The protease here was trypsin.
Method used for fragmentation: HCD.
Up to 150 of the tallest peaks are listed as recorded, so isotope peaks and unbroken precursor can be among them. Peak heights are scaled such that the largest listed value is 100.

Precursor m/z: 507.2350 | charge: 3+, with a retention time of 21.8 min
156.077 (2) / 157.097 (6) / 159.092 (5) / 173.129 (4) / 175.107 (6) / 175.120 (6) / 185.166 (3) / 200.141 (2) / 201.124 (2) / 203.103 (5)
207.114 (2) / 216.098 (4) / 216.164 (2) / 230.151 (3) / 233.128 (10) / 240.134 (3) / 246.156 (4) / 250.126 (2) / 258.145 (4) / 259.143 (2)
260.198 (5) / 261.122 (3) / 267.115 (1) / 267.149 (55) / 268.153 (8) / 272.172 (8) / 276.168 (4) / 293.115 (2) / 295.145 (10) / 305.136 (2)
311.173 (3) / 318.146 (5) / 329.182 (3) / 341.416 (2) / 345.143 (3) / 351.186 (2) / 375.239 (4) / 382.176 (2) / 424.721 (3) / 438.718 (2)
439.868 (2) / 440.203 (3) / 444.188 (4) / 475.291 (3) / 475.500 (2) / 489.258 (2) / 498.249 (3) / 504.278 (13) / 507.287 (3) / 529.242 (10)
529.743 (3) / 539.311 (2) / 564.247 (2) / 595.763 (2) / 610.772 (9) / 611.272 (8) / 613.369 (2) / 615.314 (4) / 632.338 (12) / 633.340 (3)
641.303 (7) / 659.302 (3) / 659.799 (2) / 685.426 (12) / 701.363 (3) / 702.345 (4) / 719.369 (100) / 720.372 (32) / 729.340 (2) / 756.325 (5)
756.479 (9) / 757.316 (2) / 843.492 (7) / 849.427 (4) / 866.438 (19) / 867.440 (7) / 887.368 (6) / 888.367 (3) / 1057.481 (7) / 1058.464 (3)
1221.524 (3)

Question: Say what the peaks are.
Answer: a(2) (175.107), y(1) (175.120), b(2) (203.103), y(2) (246.156), y(11)+++ (439.868), y(11)+++ M+1 (440.203), y(7)++ (444.188), y(9)++ (529.242), y(9)++ M+1 (529.743), b(10)-H2O++ (564.247), y(10)++ (610.772), y(10)++ M+1 (611.272), b(6)-H2O (615.314), y(5) (641.303), y(11)++ (659.302), y(11)++ M+1 (659.799), y(6) (756.325), y(7) (887.368), y(7) M+1 (888.367), y(9) (1057.481)

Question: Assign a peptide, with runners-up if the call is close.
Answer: TTPYGIMDHEEAR
Confidence in the match: 99%